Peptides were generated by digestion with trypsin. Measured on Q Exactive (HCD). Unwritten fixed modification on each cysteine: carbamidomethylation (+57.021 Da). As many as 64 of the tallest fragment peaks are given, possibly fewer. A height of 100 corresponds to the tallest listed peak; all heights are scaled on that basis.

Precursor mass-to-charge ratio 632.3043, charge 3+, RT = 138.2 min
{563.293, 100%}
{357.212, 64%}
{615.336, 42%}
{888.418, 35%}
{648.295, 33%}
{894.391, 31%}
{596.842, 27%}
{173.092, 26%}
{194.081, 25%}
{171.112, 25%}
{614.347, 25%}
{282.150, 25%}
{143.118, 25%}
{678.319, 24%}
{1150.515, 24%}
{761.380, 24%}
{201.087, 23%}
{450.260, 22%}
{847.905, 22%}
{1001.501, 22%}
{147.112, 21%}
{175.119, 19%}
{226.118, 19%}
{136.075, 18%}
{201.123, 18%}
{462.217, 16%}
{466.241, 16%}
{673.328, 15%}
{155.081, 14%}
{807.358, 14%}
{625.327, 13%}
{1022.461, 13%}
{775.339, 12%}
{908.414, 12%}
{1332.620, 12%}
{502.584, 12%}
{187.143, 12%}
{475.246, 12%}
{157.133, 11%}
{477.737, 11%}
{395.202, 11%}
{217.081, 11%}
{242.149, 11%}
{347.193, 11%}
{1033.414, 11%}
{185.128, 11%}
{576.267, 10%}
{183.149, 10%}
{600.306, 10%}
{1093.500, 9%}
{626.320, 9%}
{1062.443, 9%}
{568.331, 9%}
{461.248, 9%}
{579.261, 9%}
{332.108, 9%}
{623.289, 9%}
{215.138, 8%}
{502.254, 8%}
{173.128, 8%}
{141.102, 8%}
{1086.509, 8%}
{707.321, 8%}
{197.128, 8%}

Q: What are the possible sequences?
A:
- AEAGPHPDILSEDPAGYR (0.99)

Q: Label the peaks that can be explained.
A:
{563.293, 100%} y5
{357.212, 64%} ?
{615.336, 42%} ?
{888.418, 35%} b9
{648.295, 33%} ?
{894.391, 31%} y8
{596.842, 27%} ?
{173.092, 26%} a2
{194.081, 25%} ?
{171.112, 25%} ?
{614.347, 25%} ?
{282.150, 25%} y5(2+)
{143.118, 25%} ?
{678.319, 24%} y6
{1150.515, 24%} ?
{761.380, 24%} ?
{201.087, 23%} b2
{450.260, 22%} ?
{847.905, 22%} y16(2+)
{1001.501, 22%} b10
{147.112, 21%} ?
{175.119, 19%} y1
{226.118, 19%} int(AGP)
{136.075, 18%} imm. Y
{201.123, 18%} ?
{462.217, 16%} ?
{466.241, 16%} y4
{673.328, 15%} ?
{155.081, 14%} ?
{807.358, 14%} y7
{625.327, 13%} ?
{1022.461, 13%} ?
{775.339, 12%} b8
{908.414, 12%} ?
{1332.620, 12%} ?
{502.584, 12%} ?
{187.143, 12%} ?
{475.246, 12%} ?
{157.133, 11%} ?
{477.737, 11%} ?
{395.202, 11%} y3
{217.081, 11%} ?
{242.149, 11%} ?
{347.193, 11%} ?
{1033.414, 11%} ?
{185.128, 11%} ?
{576.267, 10%} ?
{183.149, 10%} ?
{600.306, 10%} ?
{1093.500, 9%} ?
{626.320, 9%} ?
{1062.443, 9%} ?
{568.331, 9%} ?
{461.248, 9%} ?
{579.261, 9%} ?
{332.108, 9%} int(SED)
{623.289, 9%} ?
{215.138, 8%} ?
{502.254, 8%} ?
{173.128, 8%} ?
{141.102, 8%} ?
{1086.509, 8%} ?
{707.321, 8%} ?
{197.128, 8%} ?
Probably co-isolated: IGANM[+15.9949]IWDAEK/2 at m/z 632.31, with y1 147.11; b2 171.11; b3 242.15; y3 347.19; y4 462.22; y5 648.30; y6 761.38; y7 908.41; y8 1022.46; y9 1093.50; y10 1150.52